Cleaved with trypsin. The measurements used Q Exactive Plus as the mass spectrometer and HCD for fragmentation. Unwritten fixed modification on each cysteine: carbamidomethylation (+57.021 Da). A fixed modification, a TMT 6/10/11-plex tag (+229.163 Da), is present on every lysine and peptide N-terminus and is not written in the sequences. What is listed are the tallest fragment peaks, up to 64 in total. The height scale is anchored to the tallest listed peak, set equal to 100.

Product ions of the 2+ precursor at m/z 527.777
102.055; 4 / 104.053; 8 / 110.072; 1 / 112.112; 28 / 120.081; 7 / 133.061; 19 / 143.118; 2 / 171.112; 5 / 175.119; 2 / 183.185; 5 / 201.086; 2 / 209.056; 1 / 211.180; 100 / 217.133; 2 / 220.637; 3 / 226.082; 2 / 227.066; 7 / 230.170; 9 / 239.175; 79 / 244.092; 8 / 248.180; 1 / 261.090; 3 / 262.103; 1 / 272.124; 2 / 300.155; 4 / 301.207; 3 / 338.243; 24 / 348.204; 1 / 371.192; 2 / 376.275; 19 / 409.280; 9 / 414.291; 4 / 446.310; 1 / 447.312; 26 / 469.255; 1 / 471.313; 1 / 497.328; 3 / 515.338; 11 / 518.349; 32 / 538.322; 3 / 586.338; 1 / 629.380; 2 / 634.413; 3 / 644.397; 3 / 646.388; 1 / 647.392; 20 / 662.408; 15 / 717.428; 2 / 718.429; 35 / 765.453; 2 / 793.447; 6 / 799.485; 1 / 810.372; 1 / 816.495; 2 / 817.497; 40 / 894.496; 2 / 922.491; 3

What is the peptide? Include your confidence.
  ALTFMEN - very strong

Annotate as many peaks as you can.
133.061 = y1+, 262.103 = y2+, 301.207 = b1+, 414.291 = b2+, 515.338 = b3+, 662.408 = b4+, 793.447 = b5+, 922.491 = b6+, 244.092 = y2-H2O+, 497.328 = b3-H2O+, 644.397 = b4-H2O+, 634.413 = a4+, 765.453 = a5+, 894.496 = a6+, 102.055 = imm. E, 104.053 = imm. M, 120.081 = imm. F, 230.170 = intact tag